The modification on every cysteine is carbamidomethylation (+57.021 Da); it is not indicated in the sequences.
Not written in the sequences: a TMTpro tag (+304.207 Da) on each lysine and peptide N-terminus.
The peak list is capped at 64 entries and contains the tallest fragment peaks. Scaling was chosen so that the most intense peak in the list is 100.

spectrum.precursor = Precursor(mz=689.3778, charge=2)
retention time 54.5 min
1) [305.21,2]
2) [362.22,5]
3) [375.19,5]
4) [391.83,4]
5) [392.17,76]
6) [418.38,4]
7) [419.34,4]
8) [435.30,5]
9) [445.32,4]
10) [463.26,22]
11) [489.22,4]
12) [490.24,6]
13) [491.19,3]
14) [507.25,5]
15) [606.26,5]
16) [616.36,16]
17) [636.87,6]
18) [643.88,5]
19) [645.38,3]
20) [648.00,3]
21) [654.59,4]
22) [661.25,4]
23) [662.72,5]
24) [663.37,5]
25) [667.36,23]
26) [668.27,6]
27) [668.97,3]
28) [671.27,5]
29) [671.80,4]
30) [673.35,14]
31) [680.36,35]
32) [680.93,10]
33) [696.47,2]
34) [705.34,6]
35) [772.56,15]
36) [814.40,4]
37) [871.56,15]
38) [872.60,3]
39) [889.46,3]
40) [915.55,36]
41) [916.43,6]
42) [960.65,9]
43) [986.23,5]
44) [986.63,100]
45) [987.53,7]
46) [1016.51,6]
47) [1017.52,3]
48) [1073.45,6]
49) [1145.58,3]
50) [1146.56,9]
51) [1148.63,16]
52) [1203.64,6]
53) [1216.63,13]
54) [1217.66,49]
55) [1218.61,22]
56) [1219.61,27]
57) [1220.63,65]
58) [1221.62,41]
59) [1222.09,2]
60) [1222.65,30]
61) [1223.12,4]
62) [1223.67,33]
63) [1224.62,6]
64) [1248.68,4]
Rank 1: GTPIVVDCGR
Certainty: 99%
PTMs: only the fixed ones | Chemical formula: C52[13C]7H101N15[15N]2O18S | Monoisotopic mass: 1376.7407 Da | Matched intensity: 47% | Cleavages seen: 8 of 9 | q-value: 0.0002 | Residues whose order the peaks leave open: P3-I4
Annotation: 362.22 is b1, 375.19 is y3-NH3, 392.17 is y3, 435.30 is a2, 445.32 is b2-H2O, 463.26 is b2, 489.22 is y4-H2O, 490.24 is y4-NH3, 507.25 is y4, 606.26 is y5, 645.38 is a4, 673.35 is b4, 680.36 is precursor-H2O²⁺, 705.34 is y6, 772.56 is b5, 871.56 is b6, 872.60 is b6 13C, 915.55 is y8, 916.43 is y8 13C, 986.63 is b7, 987.53 is b7 13C, 1016.51 is y9, 1017.52 is y9 13C, 1146.56 is b8, 1203.64 is b9

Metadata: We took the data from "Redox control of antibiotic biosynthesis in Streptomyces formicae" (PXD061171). The sample was taken from Streptomyces formicae. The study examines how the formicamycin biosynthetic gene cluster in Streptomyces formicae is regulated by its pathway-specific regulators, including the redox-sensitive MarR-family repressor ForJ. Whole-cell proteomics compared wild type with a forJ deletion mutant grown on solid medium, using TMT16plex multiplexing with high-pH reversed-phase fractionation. Sample details: material: whole-cell biomass; medium: SFM agar; time: 5 days growth. The proteins underwent trypsin digestion. Data were collected with CID fragmentation on Orbitrap Eclipse. MS2 resolution: low (0.5 m/z tolerance).